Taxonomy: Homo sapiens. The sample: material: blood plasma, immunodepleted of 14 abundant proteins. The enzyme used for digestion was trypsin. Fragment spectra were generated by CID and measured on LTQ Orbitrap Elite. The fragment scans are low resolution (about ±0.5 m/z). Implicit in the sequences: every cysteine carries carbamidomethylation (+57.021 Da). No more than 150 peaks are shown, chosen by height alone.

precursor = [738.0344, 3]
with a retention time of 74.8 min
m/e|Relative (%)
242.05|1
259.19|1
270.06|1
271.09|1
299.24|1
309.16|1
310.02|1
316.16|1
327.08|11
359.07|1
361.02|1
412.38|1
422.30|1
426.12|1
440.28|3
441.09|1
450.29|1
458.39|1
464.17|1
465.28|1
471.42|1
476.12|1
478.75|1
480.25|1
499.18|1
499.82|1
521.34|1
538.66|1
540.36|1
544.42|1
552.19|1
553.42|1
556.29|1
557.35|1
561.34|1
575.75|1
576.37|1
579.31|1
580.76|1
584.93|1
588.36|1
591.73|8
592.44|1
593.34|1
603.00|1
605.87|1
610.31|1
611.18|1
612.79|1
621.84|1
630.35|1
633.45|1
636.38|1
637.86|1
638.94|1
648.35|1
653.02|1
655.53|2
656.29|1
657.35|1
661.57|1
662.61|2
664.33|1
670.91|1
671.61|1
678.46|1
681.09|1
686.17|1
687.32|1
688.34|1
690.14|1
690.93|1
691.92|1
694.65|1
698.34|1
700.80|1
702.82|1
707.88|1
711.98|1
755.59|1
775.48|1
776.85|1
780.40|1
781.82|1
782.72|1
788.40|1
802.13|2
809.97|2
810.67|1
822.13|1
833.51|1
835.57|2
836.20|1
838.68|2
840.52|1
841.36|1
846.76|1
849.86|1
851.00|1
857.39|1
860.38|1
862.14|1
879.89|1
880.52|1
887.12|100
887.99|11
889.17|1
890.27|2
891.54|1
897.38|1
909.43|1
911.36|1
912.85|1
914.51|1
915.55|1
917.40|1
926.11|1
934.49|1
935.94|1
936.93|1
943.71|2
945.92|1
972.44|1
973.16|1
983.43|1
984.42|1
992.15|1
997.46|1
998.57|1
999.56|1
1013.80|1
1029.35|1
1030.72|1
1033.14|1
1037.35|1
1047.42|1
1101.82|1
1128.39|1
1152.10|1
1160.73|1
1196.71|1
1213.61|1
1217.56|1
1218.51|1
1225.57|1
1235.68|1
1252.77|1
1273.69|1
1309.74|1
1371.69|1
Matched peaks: 327.08 is b3 | 440.28 is b4 | 441.09 is b4 13C | 591.73 is y16³⁺ | 887.12 is y16²⁺
Candidate peptides:
* [Formyl]-QLGLPGPPDVPDHAAYHPFR (85%)
Elemental formula: C102H146N28O28
Theoretical neutral mass: 2211.0861 Da
Share of listed intensity explained: 56%
Bonds covered: 2 of 19
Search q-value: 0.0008
Source protein: Inter-alpha-trypsin inhibitor heavy chain H4 (ITIH4, Q14624)
Position in protein: 669-688
Measured neutral mass: 2211.081 Da
Residues the ladder does not order: Q1-G3, P5-R20